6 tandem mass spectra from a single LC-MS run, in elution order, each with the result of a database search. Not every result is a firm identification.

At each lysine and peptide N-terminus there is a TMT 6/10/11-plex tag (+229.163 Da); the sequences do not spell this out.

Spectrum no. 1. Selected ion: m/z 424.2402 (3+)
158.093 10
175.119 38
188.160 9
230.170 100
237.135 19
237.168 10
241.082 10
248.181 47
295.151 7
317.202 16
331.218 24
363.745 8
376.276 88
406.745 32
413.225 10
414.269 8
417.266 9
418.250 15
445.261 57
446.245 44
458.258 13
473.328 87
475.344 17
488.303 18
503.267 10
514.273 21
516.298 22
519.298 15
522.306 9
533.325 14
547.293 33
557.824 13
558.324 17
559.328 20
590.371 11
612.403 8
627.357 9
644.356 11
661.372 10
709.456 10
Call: TNAQLTTHR - 98%
Cleavages seen: 7 of 8 | Observed mass: 1269.699 Da | Order taken from the database: T7-H8
Explained peaks: 158.093 y_1-NH3+ | 175.119 y_1+ | 230.170 tag ion | 295.151 y_2-NH3+ | 331.218 b_1+ | 413.225 y_3+ | 417.266 a_2+ | 445.261 b_2+ | 488.303 a_3+ | 514.273 y_4+ | 516.298 b_3+ | 627.357 y_5+ | 644.356 b_4+

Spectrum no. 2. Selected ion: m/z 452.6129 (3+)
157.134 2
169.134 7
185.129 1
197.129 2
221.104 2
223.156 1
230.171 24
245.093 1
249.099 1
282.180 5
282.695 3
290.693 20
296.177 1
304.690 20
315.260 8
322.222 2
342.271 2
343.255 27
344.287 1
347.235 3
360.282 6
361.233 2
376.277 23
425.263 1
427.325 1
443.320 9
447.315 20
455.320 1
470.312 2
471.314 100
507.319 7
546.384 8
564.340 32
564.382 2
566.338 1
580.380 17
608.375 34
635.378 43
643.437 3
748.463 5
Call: IHQAGLMK - 35%
Observed mass: 1354.817 Da
Explained peaks: 230.171 tag ion | 296.177 b_3-NH3++ | 304.690 b_3++ | 315.260 a_1+ | 343.255 b_1+ | 376.277 y_1+ | 425.263 b_6++ | 507.319 y_2+ | 580.380 a_3+ | 608.375 b_3+ | 748.463 y_5+

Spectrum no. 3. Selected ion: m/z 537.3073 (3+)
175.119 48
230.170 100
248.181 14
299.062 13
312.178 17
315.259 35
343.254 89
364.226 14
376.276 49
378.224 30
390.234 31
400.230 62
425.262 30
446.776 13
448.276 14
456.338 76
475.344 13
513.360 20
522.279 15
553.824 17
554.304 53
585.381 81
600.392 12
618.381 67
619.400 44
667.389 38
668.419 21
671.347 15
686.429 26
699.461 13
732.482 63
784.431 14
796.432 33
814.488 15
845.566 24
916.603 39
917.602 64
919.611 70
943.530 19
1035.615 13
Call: ILETQEIEIHR - 99%
Cleavages seen: 10 of 10 | Observed mass: 1608.900 Da | Order taken from the database: none
Explained peaks: 175.119 y_1+ | 230.170 tag ion | 312.178 y_2+ | 315.259 a_1+ | 343.254 b_1+ | 425.262 y_3+ | 456.338 b_2+ | 554.304 y_4+ | 585.381 b_3+ | 667.389 y_5+ | 668.419 b_4-H2O+ | 686.429 b_4+ | 796.432 y_6+ | 814.488 b_5+ | 943.530 b_6+

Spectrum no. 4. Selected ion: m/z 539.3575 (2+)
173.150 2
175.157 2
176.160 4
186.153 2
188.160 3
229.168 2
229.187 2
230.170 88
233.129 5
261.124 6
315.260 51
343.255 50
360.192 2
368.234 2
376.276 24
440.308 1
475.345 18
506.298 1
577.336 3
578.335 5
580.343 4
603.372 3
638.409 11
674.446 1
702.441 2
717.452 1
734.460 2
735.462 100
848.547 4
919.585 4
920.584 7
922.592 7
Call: no reliable match
Observed mass: 1076.700 Da

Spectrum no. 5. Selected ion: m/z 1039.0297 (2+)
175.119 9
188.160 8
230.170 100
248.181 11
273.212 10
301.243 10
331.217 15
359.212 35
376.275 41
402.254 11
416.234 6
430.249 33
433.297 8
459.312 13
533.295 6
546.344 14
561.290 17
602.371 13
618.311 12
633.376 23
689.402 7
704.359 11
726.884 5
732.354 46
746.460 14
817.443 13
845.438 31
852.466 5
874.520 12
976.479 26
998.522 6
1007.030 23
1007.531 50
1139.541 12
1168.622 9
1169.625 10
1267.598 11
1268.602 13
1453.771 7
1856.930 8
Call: EAMGNIMYQLSSM(ox)K - 99%
Cleavages seen: 10 of 13 | Observed mass: 2076.045 Da | Order taken from the database: L10-M13
Explained peaks: 230.170 tag ion | 331.217 a_1+ | 359.212 b_1+ | 376.275 y_1+ | 402.254 a_2+ | 430.249 b_2+ | 459.312 y_2-CH4SO+ | 533.295 a_3+ | 546.344 y_3-CH4SO+ | 561.290 b_3+ | 618.311 b_4+ | 633.376 y_4-CH4SO+ | 704.359 a_5+ | 732.354 b_5+ | 746.460 y_5-CH4SO+ | 817.443 a_6+ | 845.438 b_6+ | 874.520 y_6-CH4SO+ | 976.479 b_7+ | 1007.030 parent-CH4SO++ | 1007.531 parent-CH4SO++ M+1 | 1139.541 b_8+ | 1168.622 y_8-CH4SO+ | 1169.625 y_8-CH4SO+ M+1 | 1267.598 b_9+ | 1268.602 b_9+ M+1

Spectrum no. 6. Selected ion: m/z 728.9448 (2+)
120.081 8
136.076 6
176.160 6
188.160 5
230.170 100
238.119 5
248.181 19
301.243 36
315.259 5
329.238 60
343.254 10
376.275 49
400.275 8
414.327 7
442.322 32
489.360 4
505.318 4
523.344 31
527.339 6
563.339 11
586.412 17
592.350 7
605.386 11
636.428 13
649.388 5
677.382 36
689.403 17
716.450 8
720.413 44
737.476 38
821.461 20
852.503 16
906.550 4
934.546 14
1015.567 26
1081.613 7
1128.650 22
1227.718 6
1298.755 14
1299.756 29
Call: IYVTDIFK - 30%; else IVYTDIFK - 25%; else IYVDTIFK - 10%
These differ by one swap of neighbours.
Observed mass: 1455.875 Da
Explained peaks for the first candidate: 120.081 immonium F | 136.076 immonium Y | 230.170 tag ion | 315.259 a_1+ | 343.254 b_1+ | 376.275 y_1+ | 523.344 y_2+ | 605.386 b_3+ | 636.428 y_3+ | 821.461 b_5+ | 852.503 y_5+ | 906.550 a_6+ | 934.546 b_6+ | 1081.613 b_7+

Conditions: The sample material stems from Drosophila melanogaster. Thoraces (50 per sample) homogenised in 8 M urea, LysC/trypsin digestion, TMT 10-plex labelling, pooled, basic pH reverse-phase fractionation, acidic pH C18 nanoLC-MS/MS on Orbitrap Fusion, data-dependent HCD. The sample: run type: fraction series; strain: w1118; material: thorax (skeletal muscle), male; mixed conditions: age 1 week and 8 weeks; fraction: 13. Proteins were proteolysed with trypsin. Note that the data were acquired on Orbitrap Fusion with HCD fragmentation.